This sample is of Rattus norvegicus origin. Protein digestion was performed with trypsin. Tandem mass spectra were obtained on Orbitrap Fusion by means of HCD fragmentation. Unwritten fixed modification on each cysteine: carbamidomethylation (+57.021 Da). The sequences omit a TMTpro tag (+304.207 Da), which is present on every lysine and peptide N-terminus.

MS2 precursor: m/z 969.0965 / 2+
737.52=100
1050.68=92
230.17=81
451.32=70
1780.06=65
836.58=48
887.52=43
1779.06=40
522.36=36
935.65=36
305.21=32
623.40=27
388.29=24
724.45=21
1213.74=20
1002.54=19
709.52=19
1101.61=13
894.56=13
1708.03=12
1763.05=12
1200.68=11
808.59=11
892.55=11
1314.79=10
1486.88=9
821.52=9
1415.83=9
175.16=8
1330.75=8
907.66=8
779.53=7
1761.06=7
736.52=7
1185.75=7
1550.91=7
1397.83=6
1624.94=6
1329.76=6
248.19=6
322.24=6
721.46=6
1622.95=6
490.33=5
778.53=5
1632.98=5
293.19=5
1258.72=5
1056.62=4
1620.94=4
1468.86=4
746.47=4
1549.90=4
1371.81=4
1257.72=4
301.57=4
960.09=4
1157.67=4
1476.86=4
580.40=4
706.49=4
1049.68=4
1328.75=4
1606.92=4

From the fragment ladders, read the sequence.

The precursor m/z of 969.0965 at charge 2+ translates to a neutral mass of 1936.178 Da.

y ladder from the C-terminus, baseline water + proton = 19.018:
y1 451.32: +432.30 = K(+304.21)
y2 522.36: +71.04 = A
y3 623.40: +101.04 = T
y4 724.45: +101.05 = T
y5 887.52: +163.07 = Y
y6 1002.54: +115.02 = D
y7 1101.61: +99.07 = V
y8 1200.68: +99.07 = V
From the last y ion up to MH+: 736.51 = K(+304.21) with the terminal +304.21

b ions read from the N-terminal end; the starting point is a proton (1.007):
b1 737.52: +736.51 = K(+304.21) with the terminal +304.21
b2 836.58: +99.06 = V
b3 935.65: +99.07 = V
b4 1050.68: +115.03 = D
b5 1213.74: +163.06 = Y
b6 1314.79: +101.05 = T
b7 1415.83: +101.04 = T
b8 1486.88: +71.05 = A
Remainder from the last b ion to MH+ minus water: 432.30 = K(+304.21)

The peptide KVVDYTTAK is the match, with a theoretical mass of 1936.181 Da.

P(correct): 0.99
Fragment matches: 737.52 b1; 1050.68 b4; 451.32 y1; 836.58 b2; 887.52 y5; 522.36 y2; 935.65 b3; 305.21 cleaved tag; 623.40 y3; 724.45 y4; 1213.74 b5; 1002.54 y6; 709.52 a1; 1101.61 y7; 1200.68 y8; 808.59 a2; 1314.79 b6; 1486.88 b8; 1415.83 b7; 907.66 a3; 1185.75 a5; 1397.83 b7-H2O; 1468.86 b8-H2O; 960.09 p-H2O 2+